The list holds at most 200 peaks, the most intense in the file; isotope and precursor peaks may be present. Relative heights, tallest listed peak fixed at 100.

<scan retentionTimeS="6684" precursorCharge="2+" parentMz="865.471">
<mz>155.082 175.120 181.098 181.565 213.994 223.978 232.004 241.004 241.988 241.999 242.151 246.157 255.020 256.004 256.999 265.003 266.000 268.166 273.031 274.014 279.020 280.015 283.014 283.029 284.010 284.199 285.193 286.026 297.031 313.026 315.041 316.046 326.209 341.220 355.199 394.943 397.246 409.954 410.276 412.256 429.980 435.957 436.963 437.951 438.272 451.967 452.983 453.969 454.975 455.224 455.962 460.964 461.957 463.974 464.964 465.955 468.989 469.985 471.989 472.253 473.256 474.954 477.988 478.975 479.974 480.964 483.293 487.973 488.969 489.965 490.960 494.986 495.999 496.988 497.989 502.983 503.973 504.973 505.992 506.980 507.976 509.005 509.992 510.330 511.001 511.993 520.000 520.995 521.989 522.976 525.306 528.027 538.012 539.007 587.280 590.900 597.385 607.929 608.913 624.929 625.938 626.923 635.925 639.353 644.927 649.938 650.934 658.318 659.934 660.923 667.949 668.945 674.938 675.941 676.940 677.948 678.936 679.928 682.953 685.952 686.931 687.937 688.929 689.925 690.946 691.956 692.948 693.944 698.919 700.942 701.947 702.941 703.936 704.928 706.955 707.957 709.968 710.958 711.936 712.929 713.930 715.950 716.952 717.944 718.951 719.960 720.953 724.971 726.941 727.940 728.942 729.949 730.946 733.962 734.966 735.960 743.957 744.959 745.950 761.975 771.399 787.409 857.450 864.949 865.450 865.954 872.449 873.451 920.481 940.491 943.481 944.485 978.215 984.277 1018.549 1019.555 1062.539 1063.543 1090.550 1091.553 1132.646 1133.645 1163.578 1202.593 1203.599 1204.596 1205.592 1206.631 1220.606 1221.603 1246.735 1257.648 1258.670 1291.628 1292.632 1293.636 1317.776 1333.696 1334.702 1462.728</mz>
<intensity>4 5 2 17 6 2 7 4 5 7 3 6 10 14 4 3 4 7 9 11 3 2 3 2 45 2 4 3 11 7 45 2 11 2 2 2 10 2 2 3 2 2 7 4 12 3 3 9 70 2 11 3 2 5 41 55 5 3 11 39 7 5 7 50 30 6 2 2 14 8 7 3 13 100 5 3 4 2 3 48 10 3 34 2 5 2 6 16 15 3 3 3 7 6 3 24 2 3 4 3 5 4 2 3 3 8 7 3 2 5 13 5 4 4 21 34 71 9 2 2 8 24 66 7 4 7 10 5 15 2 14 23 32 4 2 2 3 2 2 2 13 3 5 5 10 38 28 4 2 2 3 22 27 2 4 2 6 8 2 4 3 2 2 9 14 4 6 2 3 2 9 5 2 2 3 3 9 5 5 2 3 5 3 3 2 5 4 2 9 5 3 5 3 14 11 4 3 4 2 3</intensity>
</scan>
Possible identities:
* [Acetyl]-GLLALGTPLQWFESR, 0.90
Modifications: acetylation on the N-terminus | Molecular formula: C81H124N20O22 | Calculated monoisotopic mass: 1728.9199 Da | Share of listed intensity explained: 4% | From protein: Glutamate--cysteine ligase (GSH1, P32477) | Location: 2-16 | Species: Saccharomyces cerevisiae | Measured neutral mass: 1728.927 Da
Ions assigned: 175.120: y1 +R; 1062.539: y8; 1163.578: y9 +T; 1220.606: y10 +G; 1333.696: y11 +L; 326.209: b3 +[Acetyl]-GLL; 397.246: b4 +A; 510.330: b5 +L; 1202.593: y10-H2O; 1063.543: y8 iso1; 1203.599: y10-H2O iso1; 1221.603: y10 iso1; 1334.702: y11 iso1

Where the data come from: The specimen is from Saccharomyces cerevisiae. Sample details: material: cells; medium: medium lacking leucine and uracil. The protease here was trypsin. How were the spectra acquired? On Orbitrap Eclipse, using HCD.